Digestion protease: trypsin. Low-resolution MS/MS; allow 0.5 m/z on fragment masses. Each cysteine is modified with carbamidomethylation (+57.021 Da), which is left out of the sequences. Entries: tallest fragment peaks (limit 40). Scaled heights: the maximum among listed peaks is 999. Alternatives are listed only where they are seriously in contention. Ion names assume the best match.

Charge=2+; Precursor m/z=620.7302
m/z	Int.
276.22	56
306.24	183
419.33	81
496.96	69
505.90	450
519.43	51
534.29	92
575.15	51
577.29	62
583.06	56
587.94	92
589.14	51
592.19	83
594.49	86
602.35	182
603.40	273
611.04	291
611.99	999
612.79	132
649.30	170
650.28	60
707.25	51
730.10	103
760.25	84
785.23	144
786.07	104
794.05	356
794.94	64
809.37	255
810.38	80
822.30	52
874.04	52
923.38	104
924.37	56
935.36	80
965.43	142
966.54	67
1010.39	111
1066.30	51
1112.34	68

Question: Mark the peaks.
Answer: y2 306.24; y3 419.33; y4 534.29; y5 649.30; y6 809.37; y7 923.38; y8 1010.39; y8^2 505.90; b5 592.19; b6 707.25; b7 822.30; b8 935.36; b9 1066.30; b5-17 575.15; prec-18^2 611.99; y5+i 650.28; y6+i 810.38; y7+i 924.37

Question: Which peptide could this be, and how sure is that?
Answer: DDSNCDDIMR (prob. 0.99)

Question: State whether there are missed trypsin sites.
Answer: Missed cleavages: none.

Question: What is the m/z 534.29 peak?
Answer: It is y4 at m/z 534.29: the last 4 residues (DIMR), charge 1+.

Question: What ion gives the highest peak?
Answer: The m/z 611.99 peak is prec-18^2, meaning the whole peptide after loss of water.

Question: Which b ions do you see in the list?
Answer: b5, b6, b7, b8 and b9.